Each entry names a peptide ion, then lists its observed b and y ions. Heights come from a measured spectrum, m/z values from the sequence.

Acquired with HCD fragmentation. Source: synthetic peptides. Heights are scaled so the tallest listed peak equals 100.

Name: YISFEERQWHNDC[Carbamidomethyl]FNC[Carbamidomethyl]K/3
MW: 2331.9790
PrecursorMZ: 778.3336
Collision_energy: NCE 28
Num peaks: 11
147.113 6 y1
277.155 13 b2
307.143 5 y2
728.285 12 y5
847.352 6 y12(2+)
911.873 6 y13(2+)
957.355 5 y7
985.407 5 y14(2+)
1013.929 5 b15(2+)
1028.923 100 y15(2+)
1239.579 4 b9

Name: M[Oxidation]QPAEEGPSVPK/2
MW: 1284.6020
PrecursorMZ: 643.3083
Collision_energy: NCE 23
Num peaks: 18
147.113 1 y1
244.166 27 y2
276.101 66 b2
343.234 1 y3
373.154 1 b3
444.191 2 b4
505.761 14 y10(2+)
527.319 1 y5
569.791 1 y11(2+)
573.234 2 b5
584.340 6 y6
702.276 4 b6
713.383 6 y7
842.425 5 y8
913.463 4 y9
1010.515 100 y10
1042.451 11 b10
1138.574 1 y11

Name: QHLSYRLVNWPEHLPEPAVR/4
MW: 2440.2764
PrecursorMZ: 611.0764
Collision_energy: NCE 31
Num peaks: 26
175.119 7 y1
221.642 2 y4(2+)
266.125 3 b2
334.690 15 y6(2+)
379.209 2 b3
391.232 2 y7(2+)
442.277 35 y4
459.761 2 y8(2+)
554.283 1 b13(3+)
556.304 1 b9(2+)
571.320 4 y5
572.809 3 y10(2+)
629.304 1 b5
649.344 2 b10(2+)
665.849 1 y11(2+)
667.343 1 b16(3+)
668.373 100 y6
688.366 5 y17(3+)
723.373 1 b18(3+)
726.060 6 y18(3+)
762.391 4 b12(2+)
772.404 2 y13(2+)
781.457 8 y7
830.921 1 b13(2+)
918.516 1 y8
1047.558 1 y9

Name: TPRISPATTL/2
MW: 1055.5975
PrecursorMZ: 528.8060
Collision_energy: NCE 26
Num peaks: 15
132.102 16 y1
233.150 71 y2
326.692 5 b6(2+)
334.197 8 y3
355.209 1 b3
362.211 7 b7(2+)
412.735 24 b8(2+)
463.259 17 b9(2+)
468.293 2 b4
502.287 10 y5
555.325 21 b5
589.319 1 y6
723.415 57 b7
824.462 100 b8
925.510 28 b9

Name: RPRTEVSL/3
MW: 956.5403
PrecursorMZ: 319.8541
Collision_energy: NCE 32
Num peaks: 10
132.102 24 y1
205.635 4 b3(2+)
219.134 5 y2
254.161 5 b2
256.159 8 b4(2+)
320.680 100 b5(2+)
370.214 8 b6(2+)
413.730 4 b7(2+)
640.353 2 b5
739.421 5 b6